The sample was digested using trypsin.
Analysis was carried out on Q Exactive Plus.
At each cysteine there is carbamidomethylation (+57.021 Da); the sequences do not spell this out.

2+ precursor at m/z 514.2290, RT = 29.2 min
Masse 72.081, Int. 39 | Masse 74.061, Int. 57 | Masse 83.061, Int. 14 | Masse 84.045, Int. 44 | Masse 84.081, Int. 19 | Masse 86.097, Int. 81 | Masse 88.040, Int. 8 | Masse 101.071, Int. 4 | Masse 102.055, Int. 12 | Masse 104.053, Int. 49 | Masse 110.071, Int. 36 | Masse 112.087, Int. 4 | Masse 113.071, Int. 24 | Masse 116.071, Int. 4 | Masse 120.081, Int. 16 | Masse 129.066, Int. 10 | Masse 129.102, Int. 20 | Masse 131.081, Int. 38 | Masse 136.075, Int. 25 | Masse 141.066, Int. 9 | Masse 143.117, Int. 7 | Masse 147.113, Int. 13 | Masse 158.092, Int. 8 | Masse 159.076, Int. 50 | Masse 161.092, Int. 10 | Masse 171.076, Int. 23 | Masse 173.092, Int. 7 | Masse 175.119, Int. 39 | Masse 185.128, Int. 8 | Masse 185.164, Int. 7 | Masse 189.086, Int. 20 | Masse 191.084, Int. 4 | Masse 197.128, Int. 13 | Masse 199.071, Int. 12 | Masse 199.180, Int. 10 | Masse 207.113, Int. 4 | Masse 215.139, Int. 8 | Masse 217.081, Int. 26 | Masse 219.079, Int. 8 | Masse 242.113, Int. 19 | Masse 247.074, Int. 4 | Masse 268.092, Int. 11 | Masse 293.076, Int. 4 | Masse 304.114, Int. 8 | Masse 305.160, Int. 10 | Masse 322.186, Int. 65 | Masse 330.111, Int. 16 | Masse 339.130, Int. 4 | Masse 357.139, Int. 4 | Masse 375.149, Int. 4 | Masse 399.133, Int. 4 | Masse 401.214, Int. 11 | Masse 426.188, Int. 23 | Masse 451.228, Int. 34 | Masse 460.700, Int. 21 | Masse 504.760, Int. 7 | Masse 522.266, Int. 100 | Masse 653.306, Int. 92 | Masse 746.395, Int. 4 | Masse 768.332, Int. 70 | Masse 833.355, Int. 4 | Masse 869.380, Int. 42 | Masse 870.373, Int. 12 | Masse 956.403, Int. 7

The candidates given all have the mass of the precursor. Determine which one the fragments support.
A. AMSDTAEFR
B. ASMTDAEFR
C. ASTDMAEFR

C
The number of matched b and y ions is 5 for A, 7 for B and 10 for C.

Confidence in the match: confident
Peaks accounted for:
ion	m/z
y1+	175.12
y2+	322.19
y3+	451.23
y4+	522.27
y5+	653.31
y6+	768.33
y7+	869.38
y8+	956.40
b2+	159.08
b4+	375.15
y1-NH3+	158.09
y2-NH3+	305.16
y7-H2O++	426.19
b2-H2O+	141.07
b3-H2O+	242.11
b4-H2O+	357.14
a2+	131.08
int(ST-CO)	161.09
int(ST-H2O)	171.08
int(ST)	189.09
int(TD-H2O)	199.07
int(TD)	217.08
int(DM-CO)	219.08
int(DM)	247.07
int(STD)	304.11
T immonium	74.06
E-H2O immonium	84.05
D immonium	88.04
E immonium	102.06
M immonium	104.05
R-NH3 immonium	112.09
F immonium	120.08